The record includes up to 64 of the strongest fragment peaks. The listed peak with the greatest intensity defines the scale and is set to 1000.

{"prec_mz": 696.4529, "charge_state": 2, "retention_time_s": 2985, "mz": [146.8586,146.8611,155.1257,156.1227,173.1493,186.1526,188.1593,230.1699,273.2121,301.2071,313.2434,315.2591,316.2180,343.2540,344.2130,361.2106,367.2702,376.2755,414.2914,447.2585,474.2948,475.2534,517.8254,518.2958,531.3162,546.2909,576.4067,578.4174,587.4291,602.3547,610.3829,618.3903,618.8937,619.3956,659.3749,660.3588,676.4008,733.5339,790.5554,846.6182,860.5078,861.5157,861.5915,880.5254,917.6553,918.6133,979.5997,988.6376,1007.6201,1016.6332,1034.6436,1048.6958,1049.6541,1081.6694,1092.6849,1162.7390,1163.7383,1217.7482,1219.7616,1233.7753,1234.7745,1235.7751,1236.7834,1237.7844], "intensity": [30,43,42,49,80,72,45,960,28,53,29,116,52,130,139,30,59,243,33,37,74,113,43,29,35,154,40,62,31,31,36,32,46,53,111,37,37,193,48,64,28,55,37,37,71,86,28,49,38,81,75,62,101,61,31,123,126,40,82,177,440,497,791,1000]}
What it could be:
* (+229.16)-LMGAGK(+229.16)K(+229.16): firm, 99%
Calculated monoisotopic mass: 1390.8939 Da | Precursor mass error: -1.9 ppm | Explained intensity: 30% | Bond coverage: 6 of 6 | Order not fixed by the main ion series: none
Ions assigned: tag ion 230.1699 | a1 315.2591 | b1 343.2540 | y1 376.2755 | b2 474.2948 | b3 531.3162 | b4 602.3547 | b5 659.3749 | y2 733.5339 | y3 790.5554 | y4 861.5915 | y5 918.6133 | a6 988.6376 | b6 1016.6332 | y6 1049.6541

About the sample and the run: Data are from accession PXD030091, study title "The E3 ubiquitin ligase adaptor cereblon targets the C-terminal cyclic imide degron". Species listed for the study: Homo sapiens and Bos taurus. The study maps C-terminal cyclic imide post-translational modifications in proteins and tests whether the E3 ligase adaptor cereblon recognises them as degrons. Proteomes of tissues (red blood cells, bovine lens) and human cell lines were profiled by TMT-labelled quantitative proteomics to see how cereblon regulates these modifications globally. Sample details: strain: MM.1S; material: cells. The protease used was trypsin. The measurements used Orbitrap Fusion Lumos as the mass spectrometer and HCD for fragmentation.